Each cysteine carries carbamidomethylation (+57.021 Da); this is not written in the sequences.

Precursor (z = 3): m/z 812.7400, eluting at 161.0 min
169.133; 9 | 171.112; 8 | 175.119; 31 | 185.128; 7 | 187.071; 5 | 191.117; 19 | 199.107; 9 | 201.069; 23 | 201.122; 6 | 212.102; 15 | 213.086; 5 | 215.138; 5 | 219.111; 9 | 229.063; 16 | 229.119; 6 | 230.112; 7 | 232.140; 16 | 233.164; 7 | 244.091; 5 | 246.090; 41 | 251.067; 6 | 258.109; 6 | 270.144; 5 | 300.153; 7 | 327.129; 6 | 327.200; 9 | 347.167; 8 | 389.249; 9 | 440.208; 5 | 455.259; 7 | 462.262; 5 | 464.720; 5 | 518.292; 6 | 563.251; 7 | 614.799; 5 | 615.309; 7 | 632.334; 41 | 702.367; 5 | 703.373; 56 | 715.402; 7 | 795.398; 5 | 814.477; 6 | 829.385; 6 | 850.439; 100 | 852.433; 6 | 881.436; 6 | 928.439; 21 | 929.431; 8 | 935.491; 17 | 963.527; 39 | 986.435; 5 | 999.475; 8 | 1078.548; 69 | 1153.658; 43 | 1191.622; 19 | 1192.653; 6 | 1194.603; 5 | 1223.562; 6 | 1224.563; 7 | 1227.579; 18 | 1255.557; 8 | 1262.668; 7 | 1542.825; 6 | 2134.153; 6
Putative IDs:
  MNPTKQETQDALDIFANETLR at M+1 (90%)
Intensity explained: 63%; Backbone bonds with an ion: 11 of 20; Neutral mass: 2435.198 Da (M+1 peak); Stretches of unproven order: M1-N2, P3-E7, T8-D10, A11-L12, T19-L20
Peaks accounted for:
169.133; 9 [unassigned] | 171.112; 8 [int. PT-CO] | 175.119; 31 [y1] | 185.128; 7 [int. AL] | 187.071; 5 [int. DA] | 191.117; 19 [int. FA-CO] | 199.107; 9 [int. PT] | 201.069; 23 [unassigned] | 201.122; 6 [int. LD-CO] | 212.102; 15 [int. NP] | 213.086; 5 [unassigned] | 215.138; 5 [int. TL] | 219.111; 9 [int. FA] | 229.063; 16 [b2-NH3] | 229.119; 6 [int. LD] | 230.112; 7 [int. TQ] | 232.140; 16 [unassigned] | 233.164; 7 [unassigned] | 244.091; 5 [int. QD] | 246.090; 41 [b2] | 251.067; 6 [unassigned] | 258.109; 6 [int. QE] | 270.144; 5 [unassigned] | 300.153; 7 [int. DAL] | 327.129; 6 [unassigned] | 327.200; 9 [int. PTK] | 347.167; 8 [unassigned] | 389.249; 9 [y3] | 440.208; 5 [unassigned] | 455.259; 7 [int. PTKQ] | 462.262; 5 [unassigned] | 464.720; 5 [unassigned] | 518.292; 6 [y4] | 563.251; 7 [unassigned] | 614.799; 5 [unassigned] | 615.309; 7 [y5-NH3] | 632.334; 41 [y5] | 702.367; 5 [unassigned] | 703.373; 56 [y6] | 715.402; 7 [unassigned] | 795.398; 5 [y14-NH3 2+] | 814.477; 6 [unassigned] | 829.385; 6 [b7] | 850.439; 100 [y7] | 852.433; 6 [unassigned] | 881.436; 6 [unassigned] | 928.439; 21 [unassigned] | 929.431; 8 [unassigned] | 935.491; 17 [unassigned] | 963.527; 39 [y8] | 986.435; 5 [unassigned] | 999.475; 8 [unassigned] | 1078.548; 69 [y9] | 1153.658; 43 [unassigned] | 1191.622; 19 [unassigned] | 1192.653; 6 [unassigned] | 1194.603; 5 [unassigned] | 1223.562; 6 [unassigned] | 1224.563; 7 [unassigned] | 1227.579; 18 [unassigned] | 1255.557; 8 [unassigned] | 1262.668; 7 [y11] | 1542.825; 6 [unassigned] | 2134.153; 6 [unassigned]

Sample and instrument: The biological source of the sample is Homo sapiens. Conditions of this sample: material: colon mucosa biopsy (sigmoid); clinical group: ulcerative colitis (non-inflamed tissue); method: nanoLC C18, Q Exactive Plus, positive DDA, label-free. Protease for the digest: trypsin. How were the ions fragmented? By HCD.